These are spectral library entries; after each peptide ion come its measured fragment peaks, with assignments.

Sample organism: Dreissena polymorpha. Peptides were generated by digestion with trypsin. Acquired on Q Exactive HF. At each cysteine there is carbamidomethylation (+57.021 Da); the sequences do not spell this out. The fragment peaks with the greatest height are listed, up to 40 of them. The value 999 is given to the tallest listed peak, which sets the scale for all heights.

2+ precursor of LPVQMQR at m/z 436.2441
70.066 [722](imm P) 72.081 [283](imm V) 74.061 [67]
84.045 [55](imm Q-NH3) 84.081 [342] 86.097 [999](imm L/I)
87.056 [59] 101.072 [70](imm Q) 104.053 [30](imm M)
110.072 [69] 112.113 [64] 120.081 [28]
129.102 [345] 130.087 [111] 136.076 [99]
147.113 [136] 157.133 [103] 162.091 [213]
169.133 [365](int PV-CO) 175.119 [167](y1+) 183.149 [87](a2+)
185.165 [192] 197.128 [141](int PV) 200.140 [51](int VQ-CO)
211.144 [77](b2+) 228.134 [49](int VQ) 260.197 [64]
275.175 [117] 286.151 [28](y2-NH3+) 303.175 [27](y2+)
325.188 [30](int PVQ) 379.701 [182](y6++) 430.227 [156]
431.235 [166] 434.220 [123](y3+) 544.270 [27]
545.253 [50](y4-NH3+) 562.277 [414](y4+) 661.344 [271](y5+)
758.395 [80](y6+)
Probability correct: 99%

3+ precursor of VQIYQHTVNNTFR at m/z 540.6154
117.102 [499] 120.081 [224](imm F) 127.087 [123]
129.102 [478] 136.076 [750](imm Y) 141.102 [72]
173.128 [247] 175.119 [389](y1+) 181.097 [180]
186.123 [232] 194.081 [199] 197.129 [109]
211.107 [281](b2-NH3+) 213.263 [245] 214.154 [167]
221.102 [139](int HT-H2O) 228.134 [598](b2+) 239.113 [144](int HT)
249.098 [170] 249.160 [238](int IY-CO) 277.154 [69](int IY)
292.129 [73](int YQ) 475.260 [116] 485.746 [363](y8-H2O++)
494.750 [286](y8++) 495.777 [350] 549.775 [203](y9-H2O++)
550.268 [161](y9-NH3++) 576.307 [159] 651.320 [425](y5+)
750.390 [486](y6+) 752.379 [196](b6-NH3+) 851.437 [999](y7+)
861.419 [152] 866.435 [113] 970.483 [173](y8-H2O+)
988.498 [763](y8+) 1099.520 [113](y9-NH3+) 1116.552 [132](y9+)
1279.605 [145](y10+)
Probability correct: 99%